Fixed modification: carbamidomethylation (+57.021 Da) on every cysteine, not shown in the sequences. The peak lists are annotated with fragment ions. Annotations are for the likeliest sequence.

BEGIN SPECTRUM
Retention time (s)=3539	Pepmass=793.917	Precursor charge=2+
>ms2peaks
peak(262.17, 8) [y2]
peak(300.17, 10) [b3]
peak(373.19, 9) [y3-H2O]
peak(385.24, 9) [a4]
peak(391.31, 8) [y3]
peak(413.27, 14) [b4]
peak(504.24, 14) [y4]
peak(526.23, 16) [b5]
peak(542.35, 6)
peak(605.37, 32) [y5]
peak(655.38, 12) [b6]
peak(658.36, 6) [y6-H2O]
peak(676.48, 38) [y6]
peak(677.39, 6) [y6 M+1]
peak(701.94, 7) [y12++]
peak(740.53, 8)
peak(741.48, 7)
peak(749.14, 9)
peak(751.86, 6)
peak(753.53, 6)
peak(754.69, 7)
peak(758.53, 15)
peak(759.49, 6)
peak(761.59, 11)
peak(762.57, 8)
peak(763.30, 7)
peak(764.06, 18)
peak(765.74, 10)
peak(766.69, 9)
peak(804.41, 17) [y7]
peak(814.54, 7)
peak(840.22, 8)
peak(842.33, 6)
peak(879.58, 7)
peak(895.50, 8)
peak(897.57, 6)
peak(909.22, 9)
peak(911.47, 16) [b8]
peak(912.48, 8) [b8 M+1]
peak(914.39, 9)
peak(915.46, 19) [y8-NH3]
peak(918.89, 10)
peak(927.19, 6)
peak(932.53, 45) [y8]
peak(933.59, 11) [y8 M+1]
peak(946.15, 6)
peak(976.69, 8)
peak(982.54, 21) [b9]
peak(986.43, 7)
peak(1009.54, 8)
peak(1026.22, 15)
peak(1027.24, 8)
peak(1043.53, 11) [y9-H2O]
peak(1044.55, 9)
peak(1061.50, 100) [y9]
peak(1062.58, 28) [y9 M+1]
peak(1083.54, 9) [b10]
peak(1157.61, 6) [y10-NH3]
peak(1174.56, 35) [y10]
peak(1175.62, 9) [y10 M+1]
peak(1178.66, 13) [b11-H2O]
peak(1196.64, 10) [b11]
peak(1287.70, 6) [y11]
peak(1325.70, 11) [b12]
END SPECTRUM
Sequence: IADLLEQQATLEDK
Assignment confidence: confident
Mods: none
Formula: C68H115N17O26
Cleavages seen: 11 of 13
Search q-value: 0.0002
Protein match: Outer dense fiber protein 2 (ODF2, Q5ZKK5)
Protein positions: 467-480
Precursor neutral mass: 1585.819 Da

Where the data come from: Species of origin: Gallus gallus. Sperm proteins separated by SDS-PAGE, gel slices reduced, alkylated, trypsin digested; nanoLC (C18, 90 min gradient) on LTQ Orbitrap Velos, positive DDA, CID, triplicate injections. Sample details: material: spermatozoa. The digestion used trypsin. The instrument was LTQ Orbitrap Velos. Fragment tolerance: 0.5 m/z.